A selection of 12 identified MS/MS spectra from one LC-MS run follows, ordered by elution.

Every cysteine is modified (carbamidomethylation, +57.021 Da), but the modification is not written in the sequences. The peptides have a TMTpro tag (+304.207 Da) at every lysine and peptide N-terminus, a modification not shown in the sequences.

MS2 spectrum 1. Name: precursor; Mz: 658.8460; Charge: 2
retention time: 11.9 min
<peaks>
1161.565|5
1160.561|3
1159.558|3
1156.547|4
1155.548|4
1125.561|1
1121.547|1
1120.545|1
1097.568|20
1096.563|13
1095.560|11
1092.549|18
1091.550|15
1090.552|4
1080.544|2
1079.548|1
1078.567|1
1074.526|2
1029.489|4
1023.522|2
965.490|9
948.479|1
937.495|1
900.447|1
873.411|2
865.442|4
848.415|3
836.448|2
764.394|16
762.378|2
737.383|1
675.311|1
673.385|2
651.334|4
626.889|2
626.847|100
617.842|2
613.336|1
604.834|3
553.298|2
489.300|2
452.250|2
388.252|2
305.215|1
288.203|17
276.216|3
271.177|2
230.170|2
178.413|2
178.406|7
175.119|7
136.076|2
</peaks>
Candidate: M(ox)TPSYEIR (very strong)
Annotated peaks: 175.119 [y1]; 288.203 [y2]; 764.394 [y6]; 865.442 [y7]; 452.250 [b1]; 553.298 [b2]; 737.383 [b4]; 900.447 [b5]; 1029.489 [b6]; 271.177 [y2-NH3]; 848.415 [y7-NH3]; 489.300 [b2-CH4SO]; 673.385 [b4-CH4SO]; 836.448 [b5-CH4SO]; 965.490 [b6-CH4SO]; 626.847 [precursor-CH4SO 2+]; 136.076 [Y immonium]; 305.215 [whole tag]

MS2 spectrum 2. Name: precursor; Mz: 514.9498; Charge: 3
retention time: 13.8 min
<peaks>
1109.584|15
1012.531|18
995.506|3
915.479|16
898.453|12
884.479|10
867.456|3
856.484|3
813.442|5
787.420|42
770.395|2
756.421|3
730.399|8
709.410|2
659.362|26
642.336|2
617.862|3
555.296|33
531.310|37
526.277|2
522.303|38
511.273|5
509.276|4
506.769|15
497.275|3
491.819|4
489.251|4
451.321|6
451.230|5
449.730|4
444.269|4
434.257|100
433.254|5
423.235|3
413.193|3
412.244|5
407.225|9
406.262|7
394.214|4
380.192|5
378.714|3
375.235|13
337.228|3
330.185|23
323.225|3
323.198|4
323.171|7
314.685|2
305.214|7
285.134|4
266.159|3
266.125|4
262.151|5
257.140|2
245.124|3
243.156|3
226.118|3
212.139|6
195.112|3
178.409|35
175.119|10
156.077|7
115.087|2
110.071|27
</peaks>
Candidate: EPPQGAHFLSR (very strong)
Annotated peaks: 175.119 [y1]; 262.151 [y2]; 375.235 [y3]; 522.303 [y4]; 659.362 [y5]; 330.185 [y5 2+]; 730.399 [y6]; 787.420 [y7]; 394.214 [y7 2+]; 915.479 [y8]; 1012.531 [y9]; 506.769 [y9 2+]; 1109.584 [y10]; 555.296 [y10 2+]; 434.257 [b1]; 531.310 [b2]; 756.421 [b4]; 813.442 [b5]; 884.479 [b6]; 511.273 [b7 2+]; 245.124 [y2-NH3]; 642.336 [y5-NH3]; 770.395 [y7-NH3]; 898.453 [y8-NH3]; 449.730 [y8-NH3 2+]; 995.506 [y9-NH3]; 867.456 [b6-NH3]; 406.262 [a1]; 856.484 [a6]; 509.276 [precursor-NH3 3+]; 195.112 [int. PP]; 226.118 [int. PQ]; 257.140 [int. HF-CO]; 266.125 [int. GAH]; 285.134 [int. HF]; 323.171 [int. PPQ]; 380.192 [int. PPQG]; 413.193 [int. GAHF]; 451.230 [int. PPQGA]; 110.071 [H immonium]; 305.214 [whole tag]

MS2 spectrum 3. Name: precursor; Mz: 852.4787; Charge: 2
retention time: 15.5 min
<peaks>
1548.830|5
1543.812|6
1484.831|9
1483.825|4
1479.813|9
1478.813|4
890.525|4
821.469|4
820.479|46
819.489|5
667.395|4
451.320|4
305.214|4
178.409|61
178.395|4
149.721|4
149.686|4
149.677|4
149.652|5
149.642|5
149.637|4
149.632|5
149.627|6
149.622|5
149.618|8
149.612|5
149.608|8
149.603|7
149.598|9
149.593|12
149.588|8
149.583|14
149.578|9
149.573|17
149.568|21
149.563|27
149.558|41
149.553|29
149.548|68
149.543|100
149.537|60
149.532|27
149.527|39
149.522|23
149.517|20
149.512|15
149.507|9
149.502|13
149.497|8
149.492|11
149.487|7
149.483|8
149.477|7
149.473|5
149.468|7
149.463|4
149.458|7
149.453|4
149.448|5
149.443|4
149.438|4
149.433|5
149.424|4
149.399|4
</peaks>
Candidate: AGTATLAM(ox)SEK (strong)
Annotated peaks: 451.320 [y1]; 667.395 [y3]; 819.489 [b6]; 890.525 [b7]; 821.469 [y5-CH4SO]; 820.479 [precursor-CH4SO 2+]; 305.214 [whole tag]

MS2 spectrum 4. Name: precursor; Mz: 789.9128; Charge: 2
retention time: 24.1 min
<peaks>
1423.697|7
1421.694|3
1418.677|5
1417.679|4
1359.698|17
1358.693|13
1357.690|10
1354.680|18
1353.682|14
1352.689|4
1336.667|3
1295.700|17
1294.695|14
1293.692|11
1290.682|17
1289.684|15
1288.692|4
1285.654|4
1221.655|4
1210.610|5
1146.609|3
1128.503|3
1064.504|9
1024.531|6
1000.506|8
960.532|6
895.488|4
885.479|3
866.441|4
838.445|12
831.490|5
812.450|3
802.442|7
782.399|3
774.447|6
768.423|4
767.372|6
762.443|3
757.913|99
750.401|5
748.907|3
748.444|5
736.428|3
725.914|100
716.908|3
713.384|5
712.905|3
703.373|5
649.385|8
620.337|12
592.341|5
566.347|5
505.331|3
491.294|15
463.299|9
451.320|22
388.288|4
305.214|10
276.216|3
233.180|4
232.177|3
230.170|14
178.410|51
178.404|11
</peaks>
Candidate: WEM(ox)VM(ox)DK (strong)
Annotated peaks: 451.320 [y1]; 566.347 [y2]; 713.384 [y3]; 812.450 [y4]; 491.294 [b1]; 620.337 [b2]; 767.372 [b3]; 866.441 [b4]; 1128.503 [b6]; 649.385 [y3-CH4SO]; 895.488 [y5-CH4SO]; 1024.531 [y6-CH4SO]; 703.373 [b3-CH4SO]; 802.442 [b4-CH4SO]; 1064.504 [b6-CH4SO]; 463.299 [a1]; 592.341 [a2]; 838.445 [a4]; 757.913 [precursor-CH4SO 2+]; 305.214 [whole tag]

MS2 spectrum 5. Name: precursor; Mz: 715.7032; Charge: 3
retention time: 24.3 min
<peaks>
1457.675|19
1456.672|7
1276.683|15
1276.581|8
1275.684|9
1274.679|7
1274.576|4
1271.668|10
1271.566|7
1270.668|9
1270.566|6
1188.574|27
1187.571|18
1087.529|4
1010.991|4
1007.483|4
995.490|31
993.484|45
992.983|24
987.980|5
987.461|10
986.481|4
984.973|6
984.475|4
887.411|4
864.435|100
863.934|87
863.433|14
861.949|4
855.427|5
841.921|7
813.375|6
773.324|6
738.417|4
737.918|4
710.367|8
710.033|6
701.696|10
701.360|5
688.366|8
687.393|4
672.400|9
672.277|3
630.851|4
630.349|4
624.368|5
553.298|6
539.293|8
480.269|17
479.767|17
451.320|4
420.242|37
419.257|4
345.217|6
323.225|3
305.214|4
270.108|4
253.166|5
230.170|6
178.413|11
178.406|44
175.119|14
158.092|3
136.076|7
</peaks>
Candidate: DLRPGDTVTITCSSYR (very strong)
Annotated peaks: 175.119 [y1]; 672.277 [y5]; 773.324 [y6]; 987.461 [y8]; 1187.571 [y10]; 1456.672 [y13]; 863.433 [y15 2+]; 420.242 [b1]; 345.217 [b3 2+]; 479.767 [b6 2+]; 630.349 [b9 2+]; 158.092 [y1-NH3]; 672.400 [b3-NH3]; 710.033 [precursor-NH3 3+]; 270.108 [int. PGD]; 136.076 [Y immonium]; 305.214 [whole tag]; 480.269 [b6 2+ M+1]; 630.851 [b9 2+ M+1]; 710.367 [precursor-NH3 3+ M+1]; 1188.574 [y10 M+1]

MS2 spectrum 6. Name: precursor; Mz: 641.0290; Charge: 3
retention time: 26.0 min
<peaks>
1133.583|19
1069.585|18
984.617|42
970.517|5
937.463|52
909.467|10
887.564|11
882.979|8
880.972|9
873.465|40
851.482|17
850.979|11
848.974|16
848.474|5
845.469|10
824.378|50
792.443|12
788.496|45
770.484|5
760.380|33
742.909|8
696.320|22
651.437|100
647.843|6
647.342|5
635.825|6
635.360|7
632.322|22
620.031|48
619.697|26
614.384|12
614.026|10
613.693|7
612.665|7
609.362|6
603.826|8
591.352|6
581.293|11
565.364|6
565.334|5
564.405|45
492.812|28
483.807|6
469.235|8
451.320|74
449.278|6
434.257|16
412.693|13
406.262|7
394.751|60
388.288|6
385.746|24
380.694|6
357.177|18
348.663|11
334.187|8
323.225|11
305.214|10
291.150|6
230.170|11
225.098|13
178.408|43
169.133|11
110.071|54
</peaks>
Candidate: EM(ox)DQLPVHSIK (very strong)
Annotated peaks: 451.320 [y1]; 564.405 [y2]; 651.437 [y3]; 788.496 [y4]; 394.751 [y4 2+]; 887.564 [y5]; 984.617 [y6]; 492.812 [y6 2+]; 434.257 [b1]; 581.293 [b2]; 696.320 [b3]; 824.378 [b4]; 937.463 [b5]; 1133.583 [b7]; 635.825 [b8 2+]; 770.484 [y4-H2O]; 385.746 [y4-H2O 2+]; 483.807 [y6-H2O 2+]; 632.322 [b3-CH4SO]; 760.380 [b4-CH4SO]; 873.465 [b5-CH4SO]; 970.517 [b6-CH4SO]; 1069.585 [b7-CH4SO]; 406.262 [a1]; 909.467 [a5]; 619.697 [precursor-CH4SO 3+]; 635.360 [precursor-NH3 3+]; 225.098 [int. HS]; 334.187 [int. PVH]; 357.177 [int. DQL]; 110.071 [H immonium]; 305.214 [whole tag]; 620.031 [precursor-CH4SO 3+ M+1]

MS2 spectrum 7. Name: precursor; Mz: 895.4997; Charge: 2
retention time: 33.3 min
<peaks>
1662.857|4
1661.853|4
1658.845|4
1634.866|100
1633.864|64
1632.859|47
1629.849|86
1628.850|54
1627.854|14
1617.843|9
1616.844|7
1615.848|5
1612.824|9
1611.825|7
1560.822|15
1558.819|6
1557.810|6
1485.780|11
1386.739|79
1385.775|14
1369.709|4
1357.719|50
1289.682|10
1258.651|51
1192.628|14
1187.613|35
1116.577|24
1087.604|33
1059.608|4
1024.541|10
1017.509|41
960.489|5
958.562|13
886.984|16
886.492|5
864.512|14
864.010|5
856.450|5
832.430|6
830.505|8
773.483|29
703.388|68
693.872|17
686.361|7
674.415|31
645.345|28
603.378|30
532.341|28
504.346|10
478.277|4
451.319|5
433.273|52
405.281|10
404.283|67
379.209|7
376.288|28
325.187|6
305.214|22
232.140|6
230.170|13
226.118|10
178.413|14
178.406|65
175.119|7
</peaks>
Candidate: QVAAVGQEPQVFGR (very strong)
Annotated peaks: 175.119 [y1]; 232.140 [y2]; 379.209 [y3]; 478.277 [y4]; 703.388 [y6]; 832.430 [y7]; 960.489 [y8]; 1017.509 [y9]; 1116.577 [y10]; 1187.613 [y11]; 1258.651 [y12]; 1357.719 [y13]; 433.273 [b1]; 532.341 [b2]; 603.378 [b3]; 674.415 [b4]; 773.483 [b5]; 830.505 [b6]; 958.562 [b7]; 1087.604 [b8]; 686.361 [y6-NH3]; 405.281 [a1]; 504.346 [a2]; 1059.608 [a8]; 886.492 [precursor-H2O 2+]; 886.984 [precursor-NH3 2+]; 325.187 [int. PQV]; 305.214 [whole tag]

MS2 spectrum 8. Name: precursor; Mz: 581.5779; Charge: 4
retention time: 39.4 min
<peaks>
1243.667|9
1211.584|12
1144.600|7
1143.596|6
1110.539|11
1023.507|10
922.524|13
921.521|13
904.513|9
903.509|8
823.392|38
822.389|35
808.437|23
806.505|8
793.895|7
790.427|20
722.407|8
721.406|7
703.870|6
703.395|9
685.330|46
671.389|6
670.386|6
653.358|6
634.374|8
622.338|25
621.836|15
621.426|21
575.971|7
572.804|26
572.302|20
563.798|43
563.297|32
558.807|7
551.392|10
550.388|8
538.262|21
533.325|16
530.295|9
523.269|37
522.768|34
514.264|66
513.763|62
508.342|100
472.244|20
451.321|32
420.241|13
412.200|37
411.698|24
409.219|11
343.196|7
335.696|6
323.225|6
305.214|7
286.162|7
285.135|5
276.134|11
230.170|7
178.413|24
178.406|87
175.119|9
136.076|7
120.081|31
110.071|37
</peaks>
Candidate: HEVSGETVVFQGGALGK (very strong)
Annotated peaks: 451.321 [y1]; 508.342 [y2]; 621.426 [y3]; 806.505 [y6]; 286.162 [b2 2+]; 670.386 [b3]; 335.696 [b3 2+]; 472.244 [b6 2+]; 522.768 [b7 2+]; 1143.596 [b8]; 572.302 [b8 2+]; 621.836 [b9 2+]; 513.763 [b7-H2O 2+]; 563.297 [b8-H2O 2+]; 110.071 [H immonium]; 120.081 [F immonium]; 305.214 [whole tag]; 514.264 [b7-H2O 2+ M+1]; 523.269 [b7 2+ M+1]; 563.798 [b8-H2O 2+ M+1]; 572.804 [b8 2+ M+1]; 1144.600 [b8 M+1]

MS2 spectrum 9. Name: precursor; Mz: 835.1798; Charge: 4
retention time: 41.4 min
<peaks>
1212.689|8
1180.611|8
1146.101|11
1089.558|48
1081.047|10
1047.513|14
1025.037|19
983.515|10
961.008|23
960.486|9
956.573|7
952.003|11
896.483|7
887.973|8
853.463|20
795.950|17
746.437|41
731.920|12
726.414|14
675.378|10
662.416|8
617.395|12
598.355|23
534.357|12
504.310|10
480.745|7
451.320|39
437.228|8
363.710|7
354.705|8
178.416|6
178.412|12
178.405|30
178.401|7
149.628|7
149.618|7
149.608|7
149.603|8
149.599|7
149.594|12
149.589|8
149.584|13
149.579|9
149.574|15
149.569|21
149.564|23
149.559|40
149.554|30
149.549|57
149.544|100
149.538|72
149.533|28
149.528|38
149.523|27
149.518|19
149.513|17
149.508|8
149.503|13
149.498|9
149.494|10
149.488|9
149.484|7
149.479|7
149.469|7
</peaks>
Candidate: AQLEPLQQHLQDSQQEISSM(ox)QM(ox)K (very strong)
Annotated peaks: 451.320 [y1]; 598.355 [y2]; 726.414 [y3]; 363.710 [y3 2+]; 437.228 [y4 2+]; 960.486 [y5]; 480.745 [y5 2+]; 1047.513 [y6]; 504.310 [b2]; 617.395 [b3]; 746.437 [b4]; 956.573 [b6]; 1212.689 [b8]; 675.378 [b9 2+]; 731.920 [b10 2+]; 795.950 [b11 2+]; 853.463 [b12 2+]; 961.008 [b14 2+]; 1025.037 [b15 2+]; 1089.558 [b16 2+]; 1146.101 [b17 2+]; 534.357 [y2-CH4SO]; 662.416 [y3-CH4SO]; 896.483 [y5-CH4SO]; 983.515 [y6-CH4SO]; 887.973 [b13-H2O 2+]; 952.003 [b14-H2O 2+]; 1081.047 [b16-NH3 2+]; 1180.611 [b18-H2O 2+]

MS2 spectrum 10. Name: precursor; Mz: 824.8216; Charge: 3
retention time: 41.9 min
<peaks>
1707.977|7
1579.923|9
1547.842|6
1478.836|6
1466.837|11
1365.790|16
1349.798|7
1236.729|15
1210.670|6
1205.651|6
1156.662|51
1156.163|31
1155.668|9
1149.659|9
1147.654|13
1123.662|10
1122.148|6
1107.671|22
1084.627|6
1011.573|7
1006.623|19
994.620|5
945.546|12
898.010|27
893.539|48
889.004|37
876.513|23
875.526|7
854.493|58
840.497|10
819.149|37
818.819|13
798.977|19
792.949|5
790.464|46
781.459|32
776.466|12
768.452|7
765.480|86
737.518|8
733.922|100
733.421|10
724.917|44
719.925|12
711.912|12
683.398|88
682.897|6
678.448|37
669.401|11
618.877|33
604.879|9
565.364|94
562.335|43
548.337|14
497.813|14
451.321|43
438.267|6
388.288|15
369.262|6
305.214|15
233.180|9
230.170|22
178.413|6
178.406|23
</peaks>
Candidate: KQEELETLQSINK (very strong)
Annotated peaks: 451.321 [y1]; 565.364 [y2]; 678.448 [y3]; 765.480 [y4]; 893.539 [y5]; 1006.623 [y6]; 1107.671 [y7]; 1349.798 [y9]; 1478.836 [y10]; 737.518 [b1]; 369.262 [b1 2+]; 994.620 [b3]; 497.813 [b3 2+]; 1123.662 [b4]; 562.335 [b4 2+]; 618.877 [b5 2+]; 1365.790 [b6]; 683.398 [b6 2+]; 1466.837 [b7]; 733.922 [b7 2+]; 1579.923 [b8]; 790.464 [b8 2+]; 1707.977 [b9]; 854.493 [b9 2+]; 898.010 [b10 2+]; 1011.573 [b12 2+]; 548.337 [y2-NH3]; 875.526 [y5-H2O]; 876.513 [y5-NH3]; 438.267 [y5-H2O 2+]; 724.917 [b7-H2O 2+]; 781.459 [b8-H2O 2+]; 889.004 [b10-H2O 2+]; 945.546 [b11-H2O 2+]; 818.819 [precursor-H2O 3+]; 819.149 [precursor-NH3 3+]; 1236.729 [precursor 2+]; 305.214 [whole tag]

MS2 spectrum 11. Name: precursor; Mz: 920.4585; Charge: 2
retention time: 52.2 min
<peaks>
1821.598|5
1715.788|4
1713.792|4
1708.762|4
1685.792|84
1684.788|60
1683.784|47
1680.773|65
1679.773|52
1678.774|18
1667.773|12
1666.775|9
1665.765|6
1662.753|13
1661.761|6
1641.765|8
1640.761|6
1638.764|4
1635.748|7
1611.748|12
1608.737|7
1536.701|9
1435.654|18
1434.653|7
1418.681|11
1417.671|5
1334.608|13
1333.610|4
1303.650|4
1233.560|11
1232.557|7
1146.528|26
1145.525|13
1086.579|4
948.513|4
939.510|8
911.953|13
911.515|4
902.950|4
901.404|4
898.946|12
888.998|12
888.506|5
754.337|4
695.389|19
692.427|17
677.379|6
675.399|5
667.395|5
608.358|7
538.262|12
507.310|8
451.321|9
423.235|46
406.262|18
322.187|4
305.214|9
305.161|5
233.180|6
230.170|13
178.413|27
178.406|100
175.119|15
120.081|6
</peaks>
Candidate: TTTSPFFSEDTFR (very strong)
Annotated peaks: 175.119 [y1]; 322.187 [y2]; 423.235 [y3]; 538.262 [y4]; 754.337 [y6]; 901.404 [y7]; 1145.525 [y9]; 1232.557 [y10]; 1333.610 [y11]; 1434.653 [y12]; 406.262 [b1]; 507.310 [b2]; 608.358 [b3]; 695.389 [b4]; 939.510 [b6]; 1086.579 [b7]; 1417.671 [b10]; 305.161 [y2-NH3]; 677.379 [b4-H2O]; 667.395 [a4]; 911.515 [a6]; 120.081 [F immonium]; 305.214 [whole tag]

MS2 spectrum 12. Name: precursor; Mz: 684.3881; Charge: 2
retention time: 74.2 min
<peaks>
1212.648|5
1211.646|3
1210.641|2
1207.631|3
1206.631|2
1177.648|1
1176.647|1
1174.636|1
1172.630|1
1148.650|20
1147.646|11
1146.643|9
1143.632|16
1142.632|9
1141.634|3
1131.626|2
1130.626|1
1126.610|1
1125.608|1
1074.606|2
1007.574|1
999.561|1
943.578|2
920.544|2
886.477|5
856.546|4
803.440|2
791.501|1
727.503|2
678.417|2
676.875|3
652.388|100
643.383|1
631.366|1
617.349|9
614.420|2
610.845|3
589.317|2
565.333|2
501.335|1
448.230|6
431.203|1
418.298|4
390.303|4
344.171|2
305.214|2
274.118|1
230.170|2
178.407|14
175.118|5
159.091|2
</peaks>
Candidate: LM(ox)LLESWR (strong)
Annotated peaks: 175.118 [y1]; 448.230 [y3]; 803.440 [y6]; 418.298 [b1]; 565.333 [b2]; 678.417 [b3]; 791.501 [b4]; 920.544 [b5]; 1007.574 [b6]; 344.171 [y2-NH3]; 431.203 [y3-NH3]; 886.477 [y7-CH4SO]; 501.335 [b2-CH4SO]; 614.420 [b3-CH4SO]; 727.503 [b4-CH4SO]; 856.546 [b5-CH4SO]; 943.578 [b6-CH4SO]; 390.303 [a1]; 652.388 [precursor-CH4SO 2+]; 159.091 [W immonium]; 305.214 [whole tag]

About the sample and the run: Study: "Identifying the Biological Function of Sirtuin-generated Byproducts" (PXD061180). Taxonomy: Homo sapiens. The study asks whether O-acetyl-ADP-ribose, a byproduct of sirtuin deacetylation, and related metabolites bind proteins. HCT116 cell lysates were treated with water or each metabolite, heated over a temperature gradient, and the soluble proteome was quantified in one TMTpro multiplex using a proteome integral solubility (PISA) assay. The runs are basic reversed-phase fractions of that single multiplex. Sample conditions: strain: HCT116; material: cell lysate; extract: soluble fraction after 48-58 °C heat gradient; multiplexed treatments: water control, O-acetyl-ADP-ribose, ADP-ribose, nicotinamide, NAD, AMP (1 mM each). For digestion, trypsin was used. Note that the data were acquired on Orbitrap Fusion Lumos with HCD fragmentation.